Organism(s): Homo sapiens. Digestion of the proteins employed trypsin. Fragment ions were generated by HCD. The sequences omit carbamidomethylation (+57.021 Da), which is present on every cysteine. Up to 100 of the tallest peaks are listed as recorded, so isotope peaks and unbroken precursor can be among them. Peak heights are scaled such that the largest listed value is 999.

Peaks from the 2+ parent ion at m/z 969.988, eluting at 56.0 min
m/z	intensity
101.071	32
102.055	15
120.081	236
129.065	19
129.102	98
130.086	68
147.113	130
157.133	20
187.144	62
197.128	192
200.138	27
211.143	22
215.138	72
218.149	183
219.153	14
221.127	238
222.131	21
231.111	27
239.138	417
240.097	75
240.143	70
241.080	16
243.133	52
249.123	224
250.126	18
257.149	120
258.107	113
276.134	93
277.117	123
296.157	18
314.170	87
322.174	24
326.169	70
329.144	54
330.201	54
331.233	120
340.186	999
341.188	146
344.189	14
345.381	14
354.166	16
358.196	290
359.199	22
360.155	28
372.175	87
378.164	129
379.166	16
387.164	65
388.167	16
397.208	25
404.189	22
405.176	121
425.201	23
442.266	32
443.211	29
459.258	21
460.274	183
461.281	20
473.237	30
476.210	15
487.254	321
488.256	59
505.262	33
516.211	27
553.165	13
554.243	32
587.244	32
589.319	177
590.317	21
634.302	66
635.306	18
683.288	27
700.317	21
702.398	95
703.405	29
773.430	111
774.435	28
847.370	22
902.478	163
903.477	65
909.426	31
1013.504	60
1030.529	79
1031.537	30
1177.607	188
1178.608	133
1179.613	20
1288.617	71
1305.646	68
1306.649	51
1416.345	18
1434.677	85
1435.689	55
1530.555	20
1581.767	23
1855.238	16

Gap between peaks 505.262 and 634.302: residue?
With a residue mass of 129.043, glutamate (E) matches the gap of 129.040.

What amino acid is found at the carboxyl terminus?
That is lysine (K).

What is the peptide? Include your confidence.
1. [Acetyl]-TITFEQFQEALEELAK (confidence 99%)

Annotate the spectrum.
101.071 (immonium Q); 102.055 (immonium E); 120.081 (immonium F); 129.102 (y(1)-H2O); 130.086 (y(1)-NH3); 147.113 (y(1)); 187.144 (internal IT-CO); 197.128 (internal IT-H2O); 200.138 (y(2)-H2O); 215.138 (internal IT); 218.149 (y(2)); 219.153 (y(2) iso1); 221.127 (internal TF-CO); 222.131 (internal TF-CO iso1); 231.111 (internal TF-H2O); 239.138 (b(2)-H2O); 240.097 (internal EQ-H2O); 240.143 (b(2)-H2O iso1); 243.133 (internal LE); 249.123 (internal TF); 250.126 (internal TF iso1); 257.149 (b(2)); 258.107 (internal EQ); 276.134 (internal QF); 277.117 (internal FE); 296.157 (internal EAL-H2O); 314.170 (internal EAL); 329.144 (internal QEA); 330.201 (a(3)); 331.233 (y(3)); 340.186 (b(3)-H2O); 341.188 (b(3)-H2O iso1); 354.166 (internal LEE-H2O); 358.196 (b(3)); 359.199 (b(3) iso1); 360.155 (internal TFE-H2O); 372.175 (internal LEE); 378.164 (internal TFE); 379.166 (internal TFE iso1); 387.164 (internal FEQ-H2O); 388.167 (internal FEQ-H2O iso1); 404.189 (internal QFQ); 405.176 (internal FEQ); 442.266 (y(4)-H2O); 443.211 (internal EALE); 460.274 (y(4)); 461.281 (y(4) iso1); 476.210 (internal FQEA); 487.254 (b(4)-H2O); 488.256 (b(4)-H2O iso1); 505.262 (b(4)); 589.319 (y(5)); 590.317 (y(5) iso1); 634.302 (b(5)); 635.306 (b(5) iso1); 702.398 (y(6)); 703.405 (y(6) iso1); 773.430 (y(7)); 774.435 (y(7) iso1); 902.478 (y(8)); 903.477 (y(8) iso1); 909.426 (b(7)); 1013.504 (y(9)-NH3); 1030.529 (y(9)); 1031.537 (y(9) iso1); 1177.607 (y(10)); 1178.608 (y(10) iso1); 1179.613 (y(10) iso2); 1288.617 (y(11)-NH3); 1305.646 (y(11)); 1306.649 (y(11) iso1); 1434.677 (y(12)); 1435.689 (y(12) iso1); 1581.767 (y(13))

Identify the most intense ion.
The annotation at m/z 340.186 is b(3)-H2O, which stands for the first 3 residues (TIT), charge 1+ after loss of water.

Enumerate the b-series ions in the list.
b2, b3, b4, b5 and b7.

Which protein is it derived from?
Tubulin polymerization-promoting protein (TPPP, O94811), residues 110 to 125.

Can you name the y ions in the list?
y1, y2, y3, y4, y5, y6, y7, y8, y9, y10, y11, y12 and y13.